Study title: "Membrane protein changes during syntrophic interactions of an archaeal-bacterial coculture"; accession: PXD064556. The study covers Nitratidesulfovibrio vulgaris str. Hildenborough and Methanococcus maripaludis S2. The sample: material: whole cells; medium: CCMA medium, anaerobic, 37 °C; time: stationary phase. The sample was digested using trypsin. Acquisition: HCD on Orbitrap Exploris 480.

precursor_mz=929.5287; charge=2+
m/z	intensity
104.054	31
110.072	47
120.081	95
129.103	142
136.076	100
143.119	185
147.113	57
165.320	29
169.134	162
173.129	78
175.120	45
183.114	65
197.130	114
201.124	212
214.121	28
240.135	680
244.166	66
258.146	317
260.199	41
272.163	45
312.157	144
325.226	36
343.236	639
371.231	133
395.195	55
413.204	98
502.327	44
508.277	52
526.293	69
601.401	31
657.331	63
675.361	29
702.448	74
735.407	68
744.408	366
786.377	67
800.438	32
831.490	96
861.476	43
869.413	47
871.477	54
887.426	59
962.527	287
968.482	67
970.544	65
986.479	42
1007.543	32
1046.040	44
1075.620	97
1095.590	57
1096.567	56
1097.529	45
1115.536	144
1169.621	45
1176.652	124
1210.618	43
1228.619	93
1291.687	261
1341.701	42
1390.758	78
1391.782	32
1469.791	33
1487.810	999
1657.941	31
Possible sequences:
1. VTGIPVDTIMETVELIK, very likely
Modifications: none; Theoretical neutral mass: 1857.0169 Da; Precursor mass error: +14.0 ppm; Intensity explained: 75%; Bond coverage: 14 of 16; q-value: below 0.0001; Observed mass: 1857.043 Da; Residues whose order the peaks leave open: V1-T2, E14-L15
Ion assignments: y13+ (1487.810); b3-H2O+ (240.135); a4+ (343.236); y13++ (744.408); b3+ (258.146); y8+ (962.527); y11+ (1291.687); b2+ (201.124); internal PV-CO (169.134); internal PVD (312.157); y1-H2O+ (129.103); b4+ (371.231); y10+ (1176.652); internal PV (197.130); internal PVDT (413.204); y9+ (1075.620); y7+ (831.490); a2+ (173.129); y12+ (1390.758); y6+ (702.448); internal PVDTI (526.293); y13-H2O++ (735.407); b2-H2O+ (183.114); internal PVDTIM (657.331); y1+ (147.113); y16-NH3++ (871.477); internal TGI (272.163); y4+ (502.327); y2+ (260.199); y13-H2O+ (1469.791); y5+ (601.401); imm M (104.054)